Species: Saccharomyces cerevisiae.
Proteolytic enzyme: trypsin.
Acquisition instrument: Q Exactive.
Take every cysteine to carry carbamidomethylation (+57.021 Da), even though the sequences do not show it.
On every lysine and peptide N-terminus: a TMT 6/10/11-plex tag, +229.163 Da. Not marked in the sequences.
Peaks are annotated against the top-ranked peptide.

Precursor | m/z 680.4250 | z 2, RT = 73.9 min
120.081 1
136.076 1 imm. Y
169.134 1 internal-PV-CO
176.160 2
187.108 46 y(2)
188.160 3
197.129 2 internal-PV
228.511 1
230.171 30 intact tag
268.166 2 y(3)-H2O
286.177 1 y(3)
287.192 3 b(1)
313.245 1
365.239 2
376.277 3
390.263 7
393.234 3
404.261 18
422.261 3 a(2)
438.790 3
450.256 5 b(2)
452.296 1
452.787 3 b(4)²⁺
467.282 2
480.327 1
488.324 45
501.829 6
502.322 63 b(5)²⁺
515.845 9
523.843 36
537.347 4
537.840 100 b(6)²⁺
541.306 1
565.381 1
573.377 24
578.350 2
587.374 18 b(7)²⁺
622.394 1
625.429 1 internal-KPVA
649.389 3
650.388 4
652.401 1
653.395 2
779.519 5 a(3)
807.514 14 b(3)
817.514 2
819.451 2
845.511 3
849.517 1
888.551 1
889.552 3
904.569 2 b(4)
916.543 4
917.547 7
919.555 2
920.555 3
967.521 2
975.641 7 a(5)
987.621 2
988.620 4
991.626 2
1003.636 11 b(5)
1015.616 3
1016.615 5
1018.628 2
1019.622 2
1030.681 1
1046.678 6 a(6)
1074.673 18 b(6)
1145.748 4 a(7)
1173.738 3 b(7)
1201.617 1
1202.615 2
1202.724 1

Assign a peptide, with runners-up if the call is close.
  GYKPVAVPA	very high